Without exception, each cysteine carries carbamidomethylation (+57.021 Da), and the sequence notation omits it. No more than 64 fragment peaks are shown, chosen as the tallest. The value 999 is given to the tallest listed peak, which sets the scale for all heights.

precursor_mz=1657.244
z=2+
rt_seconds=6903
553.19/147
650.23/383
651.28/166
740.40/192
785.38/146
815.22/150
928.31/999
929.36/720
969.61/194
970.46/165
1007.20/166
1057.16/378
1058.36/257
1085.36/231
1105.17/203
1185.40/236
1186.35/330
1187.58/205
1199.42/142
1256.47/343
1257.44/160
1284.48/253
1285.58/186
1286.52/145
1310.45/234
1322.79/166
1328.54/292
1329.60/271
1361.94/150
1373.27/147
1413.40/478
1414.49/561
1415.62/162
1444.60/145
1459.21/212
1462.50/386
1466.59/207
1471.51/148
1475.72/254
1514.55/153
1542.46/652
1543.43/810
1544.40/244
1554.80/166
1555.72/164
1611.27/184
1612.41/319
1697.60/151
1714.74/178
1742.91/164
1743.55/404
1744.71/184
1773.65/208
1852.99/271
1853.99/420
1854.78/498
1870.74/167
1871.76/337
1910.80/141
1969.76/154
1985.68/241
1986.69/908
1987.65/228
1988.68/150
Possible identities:
* R[+6.0201]QDEDYDEQVEESLQDEDDNDVYILTK[+4.0251]: 99%
Formula: C131[13C]6H203[2H]4N35O60; Share of listed intensity explained: 39%; Bonds covered: 13 of 26; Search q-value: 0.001; Protein match: Importin-5 (IPO5, O00410); Location: 815-841
Peak annotations:
ion	m/z
b5	650.23
b5+i	651.28
y6	740.40
a6	785.38
b13(2+)	815.22
b7	928.31
b7+i	929.36
y8	969.61
b8	1057.16
b9	1185.40
y10	1199.42
a10	1256.47
b10	1284.48
b10+i	1285.58
y11-18	1310.45
y11	1328.54
y11+i	1329.60
b11	1413.40
a12	1514.55
b12	1542.46
b15	1870.74
b16	1985.68

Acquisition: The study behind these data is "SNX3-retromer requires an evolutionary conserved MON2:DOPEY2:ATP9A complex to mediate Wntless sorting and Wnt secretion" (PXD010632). The analysed material came from Homo sapiens. Conditions of this sample: strain: RPE-1; material: cell lysate; extract: GFP nanotrap immunoprecipitation; silac channels: GFP (light), GFP-SNX3 (medium), GFP-SNX12 (heavy). The peptides come from proteins digested with trypsin. Run on LTQ Orbitrap Velos, fragmented with CID. Fragment m/z values are accurate only to about 0.5.